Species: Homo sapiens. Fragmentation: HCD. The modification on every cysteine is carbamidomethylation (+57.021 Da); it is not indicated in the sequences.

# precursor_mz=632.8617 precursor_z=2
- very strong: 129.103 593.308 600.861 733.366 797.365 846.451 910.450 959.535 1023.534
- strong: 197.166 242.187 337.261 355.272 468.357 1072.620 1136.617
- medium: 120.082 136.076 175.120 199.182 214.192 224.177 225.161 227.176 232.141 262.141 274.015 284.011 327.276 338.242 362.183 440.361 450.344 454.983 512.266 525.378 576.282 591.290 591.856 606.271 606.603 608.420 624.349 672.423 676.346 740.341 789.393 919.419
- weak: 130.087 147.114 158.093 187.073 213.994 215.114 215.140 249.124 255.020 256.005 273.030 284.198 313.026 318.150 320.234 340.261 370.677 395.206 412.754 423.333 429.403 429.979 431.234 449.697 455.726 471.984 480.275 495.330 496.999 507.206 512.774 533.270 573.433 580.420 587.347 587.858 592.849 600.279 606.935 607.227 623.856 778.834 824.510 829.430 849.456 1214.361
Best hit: KLILGM(ox)PTYGR
Reliability: almost certain
Next best: none close
Mods: oxidation on M6
Calculated monoisotopic mass: 1263.7009 Da
Precursor error: +6.3 ppm
Share of listed intensity explained: 78%
Bonds covered: 9 of 10
Precursor neutral mass: 1263.709 Da
Order taken from the database: P7-T8
Matched peaks:
136.076	immonium Y
158.093	y1-NH3
175.120	y1
199.182	internal-LI-CO
214.192	a2
215.114	y2-NH3
224.177	b2-H2O
225.161	b2-NH3
227.176	internal-LI
232.141	y2
242.187	b2
284.198	internal-ILG
318.150	internal-LGM(ox)
327.276	a3
337.261	b3-H2O
338.242	b3-NH3
340.261	internal-LIL
355.272	b3
370.677	y6++
395.206	y3
431.234	internal-ILGM(ox)
440.361	a4
450.344	b4-H2O
455.726	y8++
468.357	b4
480.275	y9-CH4SO++
512.266	y9++
525.378	b5
576.282	y5-NH3
593.308	y5
600.861	precursor-CH4SO++
608.420	b6-CH4SO
623.856	precursor-H2O++
624.349	precursor-NH3++
676.346	y6-CH4SO
733.366	y7-CH4SO
740.341	y6
797.365	y7
846.451	y8-CH4SO
910.450	y8
959.535	y9-CH4SO
1023.534	y9
1072.620	y10-CH4SO
1136.617	y10